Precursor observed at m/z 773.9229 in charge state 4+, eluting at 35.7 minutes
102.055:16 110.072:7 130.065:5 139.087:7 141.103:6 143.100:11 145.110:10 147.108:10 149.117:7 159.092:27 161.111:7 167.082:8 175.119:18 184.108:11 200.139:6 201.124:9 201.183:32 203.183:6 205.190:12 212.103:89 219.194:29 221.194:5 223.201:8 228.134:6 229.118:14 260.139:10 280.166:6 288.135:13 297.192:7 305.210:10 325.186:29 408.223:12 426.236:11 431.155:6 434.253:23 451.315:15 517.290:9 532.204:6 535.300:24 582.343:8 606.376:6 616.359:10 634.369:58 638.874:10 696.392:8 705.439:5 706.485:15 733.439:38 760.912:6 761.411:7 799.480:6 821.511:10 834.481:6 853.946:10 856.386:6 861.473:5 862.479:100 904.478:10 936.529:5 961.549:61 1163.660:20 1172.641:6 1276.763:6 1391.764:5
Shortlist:
#1 (+304.21)-ETVVEVPNITWEDIGGLDDVK(+304.21)R [near certain, 99%]
Mods: an iTRAQ 8-plex tag on the N-terminus and an iTRAQ 8-plex tag on K21; Elemental formula: C123[13C]14H222N34[15N]2O44; Calculated monoisotopic mass: 3091.6651 Da; Precursor error: -0.8 ppm; Explained intensity: 77%; Bonds covered: 17 of 21; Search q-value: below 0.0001; Protein match: Transitional endoplasmic reticulum ATPase (A0A3Q1EVW8); Species: Acanthochromis polyacanthus; Precursor neutral mass: 3091.662 Da; Order not shown by the fragments: P7-N8, G15-L17, V20-K21
Annotation: 102.055 immonium E; 159.092 immonium W; 175.119 y1; 184.108 internal PN-CO; 200.139 internal NI-CO; 201.124 internal TV; 212.103 internal PN; 228.134 internal NI; 229.118 internal VE; 260.139 internal TW-CO; 288.135 internal TW; 305.210 tag ion; 325.186 internal PNI; 426.236 internal PNIT; 431.155 internal WED; 434.253 b1; 517.290 b2-H2O; 532.204 internal TWED; 535.300 b2; 582.343 y8^2+; 606.376 a3; 616.359 b3-H2O; 634.369 b3; 638.874 y9^2+; 696.392 y10^2+; 705.439 a4; 706.485 y3; 733.439 b4; 760.912 y11^2+; 761.411 y11^2+ M+1; 821.511 y4; 834.481 a5; 853.946 y12^2+; 862.479 b5; 904.478 y13^2+; 936.529 y5; 961.549 b6; 1163.660 y8; 1172.641 b8; 1276.763 y9; 1391.764 y10

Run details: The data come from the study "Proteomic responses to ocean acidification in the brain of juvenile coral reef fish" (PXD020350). The sample analysed here came from Acanthochromis polyacanthus. Experimental condition: material: whole brain; time: juvenile, 5 weeks old; extract: protein, tryptic peptides, SCX fractionated; mixed channels: control and elevated CO2 (short-term, long-term, inter-generational) for sensitive and tolerant parental phenotypes. Digestion enzyme: trypsin. MS/MS acquired on Q Exactive HF.